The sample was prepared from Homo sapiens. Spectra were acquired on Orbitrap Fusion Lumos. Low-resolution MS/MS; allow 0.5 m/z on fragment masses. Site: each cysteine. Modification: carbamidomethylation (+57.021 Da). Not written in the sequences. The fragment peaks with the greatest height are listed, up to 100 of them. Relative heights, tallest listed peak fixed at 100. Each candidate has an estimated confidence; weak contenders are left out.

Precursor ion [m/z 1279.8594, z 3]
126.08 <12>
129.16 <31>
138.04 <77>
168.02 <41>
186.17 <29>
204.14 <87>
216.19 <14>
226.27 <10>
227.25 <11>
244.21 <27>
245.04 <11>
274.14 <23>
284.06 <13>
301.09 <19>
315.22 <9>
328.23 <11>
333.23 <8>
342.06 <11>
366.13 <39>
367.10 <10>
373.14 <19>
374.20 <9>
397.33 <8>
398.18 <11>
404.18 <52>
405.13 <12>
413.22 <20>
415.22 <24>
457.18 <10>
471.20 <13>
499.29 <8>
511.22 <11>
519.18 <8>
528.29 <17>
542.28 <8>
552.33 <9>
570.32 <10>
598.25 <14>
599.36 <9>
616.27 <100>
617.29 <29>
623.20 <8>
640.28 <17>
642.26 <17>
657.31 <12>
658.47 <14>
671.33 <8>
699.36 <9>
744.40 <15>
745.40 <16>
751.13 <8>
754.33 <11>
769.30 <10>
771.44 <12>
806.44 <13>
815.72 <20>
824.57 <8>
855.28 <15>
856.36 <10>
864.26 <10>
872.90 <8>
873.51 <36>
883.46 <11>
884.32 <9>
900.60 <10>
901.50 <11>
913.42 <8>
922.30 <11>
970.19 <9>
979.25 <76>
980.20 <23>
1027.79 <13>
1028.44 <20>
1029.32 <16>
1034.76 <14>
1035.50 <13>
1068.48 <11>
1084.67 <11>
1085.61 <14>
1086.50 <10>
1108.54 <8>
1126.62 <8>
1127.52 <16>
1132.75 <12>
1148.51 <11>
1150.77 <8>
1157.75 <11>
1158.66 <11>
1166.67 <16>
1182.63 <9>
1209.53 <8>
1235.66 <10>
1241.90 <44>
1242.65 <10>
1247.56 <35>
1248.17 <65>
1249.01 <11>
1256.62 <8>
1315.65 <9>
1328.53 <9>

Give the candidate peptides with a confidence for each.
NEGNLENEGKPEDEVEPDDEGKS[Phospho]DEEEKPDAEGK - 98%

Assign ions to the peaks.
129.16 = y1-H2O; 186.17 = y2-H2O; 204.14 = y2; 216.19 = a2; 244.21 = b2; 284.06 = b3-NH3; 301.09 = b3; 315.22 = y3-H2O; 333.23 = y3; 397.33 = b4-H2O; 398.18 = b4-NH3; 404.18 = y4; 405.13 = y4 isotope; 415.22 = b4; 511.22 = b5-NH3; 519.18 = y5; 528.29 = b5; 616.27 = y6; 617.29 = y6 isotope; 640.28 = b6-NH3; 657.31 = b6; 744.40 = y7; 754.33 = b7-NH3; 771.44 = b7 or y13²⁺; 873.51 = y8; 979.25 = y17²⁺ or y18-H3PO4²⁺; 1068.48 = b10-NH3; 1085.61 = b10; 1086.50 = b10 isotope; 1182.63 = b11; 1241.90 = y33³⁺; 1247.56 = prec-H3PO4³⁺; 1315.65 = y12-H3PO4; 1328.53 = y23²⁺

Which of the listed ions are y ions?
y2, y3, y4, y5, y6, y7, y8, y23 and y33.